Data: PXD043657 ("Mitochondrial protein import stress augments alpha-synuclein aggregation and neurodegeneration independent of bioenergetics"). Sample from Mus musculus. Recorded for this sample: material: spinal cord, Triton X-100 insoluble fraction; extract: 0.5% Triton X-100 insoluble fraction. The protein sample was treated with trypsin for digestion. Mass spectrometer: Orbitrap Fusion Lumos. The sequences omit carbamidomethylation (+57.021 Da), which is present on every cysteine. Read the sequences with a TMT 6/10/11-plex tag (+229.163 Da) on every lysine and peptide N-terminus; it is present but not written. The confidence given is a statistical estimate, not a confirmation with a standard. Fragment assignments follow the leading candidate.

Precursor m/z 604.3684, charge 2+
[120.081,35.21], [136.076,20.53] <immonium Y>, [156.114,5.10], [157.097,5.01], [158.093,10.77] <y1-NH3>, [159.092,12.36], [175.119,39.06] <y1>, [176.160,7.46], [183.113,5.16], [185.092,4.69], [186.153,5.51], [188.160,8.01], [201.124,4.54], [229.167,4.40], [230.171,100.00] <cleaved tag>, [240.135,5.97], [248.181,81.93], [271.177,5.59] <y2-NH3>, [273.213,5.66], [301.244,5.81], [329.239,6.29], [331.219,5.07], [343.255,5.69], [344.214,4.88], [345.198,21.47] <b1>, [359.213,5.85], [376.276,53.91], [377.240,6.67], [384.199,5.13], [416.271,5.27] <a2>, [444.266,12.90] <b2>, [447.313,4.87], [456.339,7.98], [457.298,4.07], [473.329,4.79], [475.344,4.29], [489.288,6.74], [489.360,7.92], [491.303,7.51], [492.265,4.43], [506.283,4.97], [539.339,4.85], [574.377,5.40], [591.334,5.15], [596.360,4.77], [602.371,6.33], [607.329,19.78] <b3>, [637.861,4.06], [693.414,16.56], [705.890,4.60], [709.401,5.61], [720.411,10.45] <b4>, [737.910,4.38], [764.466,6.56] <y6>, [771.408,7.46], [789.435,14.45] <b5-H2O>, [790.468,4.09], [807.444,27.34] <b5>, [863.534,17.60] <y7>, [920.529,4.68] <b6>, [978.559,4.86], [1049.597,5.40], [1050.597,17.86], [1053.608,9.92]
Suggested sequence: DVYLSLLR
Estimated confidence: 95%
PTMs: only the fixed ones; Elemental formula: C53[13C]4H95N12[15N]O15; Calculated mass: 1206.7175 Da; Precursor error: +3.9 ppm; Intensity explained: 41%; Bond coverage: 7 of 7; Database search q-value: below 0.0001; Precursor neutral mass: 1206.722 Da; Residues the ladder does not order: none